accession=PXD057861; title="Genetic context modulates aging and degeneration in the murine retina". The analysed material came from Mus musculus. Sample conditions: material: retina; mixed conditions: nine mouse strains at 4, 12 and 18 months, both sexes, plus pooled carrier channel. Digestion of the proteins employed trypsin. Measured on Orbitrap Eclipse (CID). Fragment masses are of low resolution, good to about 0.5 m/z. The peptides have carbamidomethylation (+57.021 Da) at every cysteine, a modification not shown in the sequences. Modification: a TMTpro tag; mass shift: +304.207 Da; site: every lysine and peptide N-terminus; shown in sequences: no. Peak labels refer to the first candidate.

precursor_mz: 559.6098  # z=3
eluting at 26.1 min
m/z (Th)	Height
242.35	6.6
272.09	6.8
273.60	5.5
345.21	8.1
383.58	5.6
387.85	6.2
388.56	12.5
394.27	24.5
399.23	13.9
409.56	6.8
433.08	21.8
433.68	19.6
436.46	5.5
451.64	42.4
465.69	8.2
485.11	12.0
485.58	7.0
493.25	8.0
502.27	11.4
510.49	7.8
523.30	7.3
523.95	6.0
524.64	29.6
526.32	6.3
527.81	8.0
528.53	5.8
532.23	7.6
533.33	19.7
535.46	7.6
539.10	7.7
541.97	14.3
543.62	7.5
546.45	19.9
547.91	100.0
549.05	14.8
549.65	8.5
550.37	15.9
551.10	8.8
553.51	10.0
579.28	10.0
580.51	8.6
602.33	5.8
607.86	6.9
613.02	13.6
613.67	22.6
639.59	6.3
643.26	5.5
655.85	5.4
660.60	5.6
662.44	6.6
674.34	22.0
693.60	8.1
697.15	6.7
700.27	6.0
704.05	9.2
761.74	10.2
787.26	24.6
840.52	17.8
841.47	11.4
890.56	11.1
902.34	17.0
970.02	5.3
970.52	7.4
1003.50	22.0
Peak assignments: y7^2 (394.27) | y3 (399.23) | y8^2 (451.64) | y9^2 (502.27) | b2 (546.45) | y5 (643.26) | b3 (674.34) | y6 (700.27) | y7 (787.26) | b5 (890.56) | y8 (902.34) | y9 (1003.50)
Ranking:
1. QLQTDSGDEHSR, 99%
Monoisotopic mass: 1675.8086 Da
Precursor error: -0.6 ppm
Intensity explained: 27%
Bonds covered: 7 of 11
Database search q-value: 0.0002
From protein: Tetratricopeptide repeat protein 5 (Ttc5, Q99LG4)
Residues: 148-159
Order not fixed by the main ion series: Q1-L2, D8-E9, H10-R12